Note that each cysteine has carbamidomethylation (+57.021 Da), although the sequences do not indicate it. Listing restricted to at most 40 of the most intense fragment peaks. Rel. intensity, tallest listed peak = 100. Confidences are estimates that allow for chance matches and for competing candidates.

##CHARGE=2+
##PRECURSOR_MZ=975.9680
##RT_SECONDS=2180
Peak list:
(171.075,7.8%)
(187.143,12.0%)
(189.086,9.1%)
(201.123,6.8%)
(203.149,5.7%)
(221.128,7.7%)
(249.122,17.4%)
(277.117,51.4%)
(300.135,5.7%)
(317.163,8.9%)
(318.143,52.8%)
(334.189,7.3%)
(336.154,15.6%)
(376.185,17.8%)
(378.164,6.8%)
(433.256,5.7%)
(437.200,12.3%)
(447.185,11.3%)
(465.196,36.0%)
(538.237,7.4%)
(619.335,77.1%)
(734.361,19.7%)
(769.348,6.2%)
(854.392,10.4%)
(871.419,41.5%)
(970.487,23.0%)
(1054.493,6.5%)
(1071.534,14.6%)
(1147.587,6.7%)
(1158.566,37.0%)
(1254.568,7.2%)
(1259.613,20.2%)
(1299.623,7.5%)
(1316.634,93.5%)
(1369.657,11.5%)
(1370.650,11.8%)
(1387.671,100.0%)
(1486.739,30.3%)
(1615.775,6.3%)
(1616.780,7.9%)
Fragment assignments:
y1 +R(+28.03) 203.149
y2 +M 334.189
y3 +V 433.256
y4 +W 619.335
y5 +D 734.361
y6 +H 871.419
y7 +V 970.487
y8 +T 1071.534
y9 +S 1158.566
y10 +T 1259.613
y11 +G 1316.634
y12 +A 1387.671
y13 +V 1486.739
y14 +E 1615.775
b2 +ST 189.086
b3 +F 336.154
b4 +E 465.196
y2-NH3 317.163
y6-NH3 854.392
y12-H2O 1369.657
y12-NH3 1370.650
b2-H2O 171.075
b3-H2O 318.143
b4-H2O 447.185
a4 437.200
internal-TV 201.123
internal-TF-CO 221.128
internal-TF 249.122
internal-FE 277.117
internal-FEV 376.185
internal-TFE 378.164
internal-VHDW 538.237
y14 13C 1616.780
Candidates, best first: {"STFEVAGTSTVHDWVMR(+28.03)": "90%"}
Modifications: dimethylation on R17
Molecular formula: C86H131N23O27S
Theoretical neutral mass: 1949.9305 Da
Matched intensity: 94%

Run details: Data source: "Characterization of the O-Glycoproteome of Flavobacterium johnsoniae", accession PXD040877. The sample analysed here came from Flavobacterium johnsoniae UW101. The sample: strain: UW101; material: soluble fraction; extract: SDS-PAGE gel bands, trypsin digest. The protease here was trypsin. Recorded on Orbitrap Fusion Lumos.